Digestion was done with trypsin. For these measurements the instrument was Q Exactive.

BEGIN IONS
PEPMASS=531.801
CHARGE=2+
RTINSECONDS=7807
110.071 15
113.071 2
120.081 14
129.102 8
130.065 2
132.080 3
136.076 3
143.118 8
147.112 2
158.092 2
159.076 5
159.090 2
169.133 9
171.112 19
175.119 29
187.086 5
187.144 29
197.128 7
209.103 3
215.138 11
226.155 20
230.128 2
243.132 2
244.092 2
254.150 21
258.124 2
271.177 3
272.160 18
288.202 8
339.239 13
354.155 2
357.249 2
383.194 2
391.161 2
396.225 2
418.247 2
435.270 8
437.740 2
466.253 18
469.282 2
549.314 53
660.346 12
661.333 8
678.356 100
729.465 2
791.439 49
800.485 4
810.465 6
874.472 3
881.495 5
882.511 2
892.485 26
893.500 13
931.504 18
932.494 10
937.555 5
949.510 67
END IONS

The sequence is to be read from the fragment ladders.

Taking the precursor at m/z 531.801 with its charge of 2+, we get a neutral mass of 1061.587 Da.

Reading the y ions from the C-terminus, with water plus a proton (19.018) as the start:
y1 175.119: +156.101 = R
y2 288.202: +113.083 = L/I
y3 435.270: +147.068 = F
y4 549.314: +114.044 = N
y5 678.356: +129.042 = E
y6 791.439: +113.083 = L/I
y7 892.485: +101.046 = T
y8 949.510: +57.025 = G
Last y ion to MH+: 113.08 = L/I

Reading from the N-terminal end, the b series starts at a proton (1.007):
b2 171.112: +170.105 = maybe A + V, or G + L/I; order not shown
b3 272.160: +101.048 = T

Match = LGTLENFLR, mass (calc.) = 1061.587 Da. The mass differences alone cannot distinguish L from I.

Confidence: almost certain, 99%
Peak assignments: 120.081 -> Imm-F, 143.118 -> a(2), 158.092 -> y(1)-17, 159.076 -> int. GT, 171.112 -> b(2), 175.119 -> y(1), 187.144 -> int. TL-28, 197.128 -> int. TL-18, 215.138 -> int. TL, 243.132 -> int. LE, 244.092 -> int. EN, 254.150 -> b(3)-18, 271.177 -> y(2)-17, 272.160 -> b(3), 288.202 -> y(2), 391.161 -> int. ENF, 396.225 -> y(6)^2, 418.247 -> y(3)-17, 435.270 -> y(3), 437.740 -> y(7)-18^2, 466.253 -> y(8)-18^2, 549.314 -> y(4), 660.346 -> y(5)-18, 661.333 -> y(5)-17, 678.356 -> y(5), 791.439 -> y(6), 874.472 -> y(7)-18, 892.485 -> y(7), 931.504 -> y(8)-18, 949.510 -> y(8)